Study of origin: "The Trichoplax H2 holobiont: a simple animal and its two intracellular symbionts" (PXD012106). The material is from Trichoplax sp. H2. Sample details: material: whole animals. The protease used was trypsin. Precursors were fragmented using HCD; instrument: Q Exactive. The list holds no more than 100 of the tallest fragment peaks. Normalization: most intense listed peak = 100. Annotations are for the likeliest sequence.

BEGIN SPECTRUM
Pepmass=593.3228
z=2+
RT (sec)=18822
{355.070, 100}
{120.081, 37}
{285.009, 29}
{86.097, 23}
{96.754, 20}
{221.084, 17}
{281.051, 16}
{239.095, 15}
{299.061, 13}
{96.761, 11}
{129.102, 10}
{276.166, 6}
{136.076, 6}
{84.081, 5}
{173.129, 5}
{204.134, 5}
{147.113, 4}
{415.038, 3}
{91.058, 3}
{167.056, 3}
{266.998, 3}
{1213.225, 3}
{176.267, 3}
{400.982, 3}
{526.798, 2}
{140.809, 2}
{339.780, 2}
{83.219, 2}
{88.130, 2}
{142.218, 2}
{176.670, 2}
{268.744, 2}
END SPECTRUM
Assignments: 147.11 is y1 +K, 276.17 is b2 +KF, 129.10 is y1-H2O, 84.08 is imm K-NH3, 120.08 is imm F
Proposed peptides: {"KFEHAVQQAK": "toss-up"}
Neutral mass: 1184.631 Da